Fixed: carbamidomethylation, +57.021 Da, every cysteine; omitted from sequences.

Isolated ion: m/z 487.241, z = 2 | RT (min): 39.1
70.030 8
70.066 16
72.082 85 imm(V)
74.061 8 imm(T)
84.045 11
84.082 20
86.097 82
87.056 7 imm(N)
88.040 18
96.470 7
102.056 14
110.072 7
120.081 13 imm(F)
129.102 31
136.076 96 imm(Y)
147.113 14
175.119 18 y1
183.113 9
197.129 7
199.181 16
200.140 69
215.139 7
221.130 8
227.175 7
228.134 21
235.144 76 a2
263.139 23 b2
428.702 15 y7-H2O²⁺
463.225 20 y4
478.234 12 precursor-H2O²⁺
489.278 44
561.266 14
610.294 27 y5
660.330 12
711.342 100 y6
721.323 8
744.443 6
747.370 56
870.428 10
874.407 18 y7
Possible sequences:
- VYTFNSSR (firm)
Mods: none
Elemental formula: C43H64N12O14
Share of listed intensity explained: 50%
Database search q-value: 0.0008
Measured neutral mass: 972.467 Da
Residues the ladder does not order: N5-S7

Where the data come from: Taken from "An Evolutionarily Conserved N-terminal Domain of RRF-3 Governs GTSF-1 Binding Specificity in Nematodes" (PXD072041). Organisms in this study: Caenorhabditis briggsae and Pristionchus pacificus. Conditions of this sample: material: whole animals (gravid adults); genotype: wild type; treatment: IgG control (rabbit IgG); time: adult; extract: immunoprecipitation. Protease for the digest: trypsin. Data were collected with HCD fragmentation on Q Exactive Plus.